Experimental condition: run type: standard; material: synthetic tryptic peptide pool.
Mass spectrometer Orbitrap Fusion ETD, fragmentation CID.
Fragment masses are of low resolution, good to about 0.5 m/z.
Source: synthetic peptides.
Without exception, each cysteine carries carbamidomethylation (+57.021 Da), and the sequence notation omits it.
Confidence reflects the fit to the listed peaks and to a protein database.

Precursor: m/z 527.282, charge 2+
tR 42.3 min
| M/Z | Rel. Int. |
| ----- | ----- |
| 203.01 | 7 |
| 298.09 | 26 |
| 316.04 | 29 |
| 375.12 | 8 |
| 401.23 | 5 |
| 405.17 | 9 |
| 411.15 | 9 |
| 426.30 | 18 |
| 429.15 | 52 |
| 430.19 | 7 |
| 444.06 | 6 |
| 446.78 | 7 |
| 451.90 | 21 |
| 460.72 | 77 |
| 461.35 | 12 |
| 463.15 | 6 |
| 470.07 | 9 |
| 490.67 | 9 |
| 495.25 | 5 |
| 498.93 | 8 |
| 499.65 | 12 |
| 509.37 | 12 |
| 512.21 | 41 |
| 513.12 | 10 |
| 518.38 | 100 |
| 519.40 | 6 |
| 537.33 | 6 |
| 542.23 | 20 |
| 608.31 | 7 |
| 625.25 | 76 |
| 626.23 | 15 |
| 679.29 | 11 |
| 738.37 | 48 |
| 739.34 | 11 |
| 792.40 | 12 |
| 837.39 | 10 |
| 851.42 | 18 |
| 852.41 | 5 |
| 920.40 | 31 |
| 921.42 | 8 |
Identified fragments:
| m/z | ion |
|---|---|
| 375.12 | y3 |
| 512.21 | y4 |
| 625.25 | y5 |
| 738.37 | y6 |
| 851.42 | y7 |
| 426.30 | y7^2+ |
| 203.01 | b2 |
| 316.04 | b3 |
| 429.15 | b4 |
| 542.23 | b5 |
| 679.29 | b6 |
| 792.40 | b7 |
| 920.40 | b8 |
| 495.25 | y4-NH3 |
| 608.31 | y5-NH3 |
| 298.09 | b3-H2O |
| 411.15 | b4-H2O |
| 401.23 | a4 |
| 460.72 | b8^2+ or y8-H2O^2+ |
| 518.38 | parent-H2O^2+ |
| 430.19 | b4 isotope |
| 513.12 | y4 isotope |
| 626.23 | y5 isotope |
| 739.34 | y6 isotope |
| 852.41 | y7 isotope |
Possible peptides: {"DSLLIHLQD": "very high, 99%"}
Bond coverage: 7 of 8
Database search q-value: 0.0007
Precursor neutral mass: 1052.549 Da
Cleavage: one end was not made by the enzyme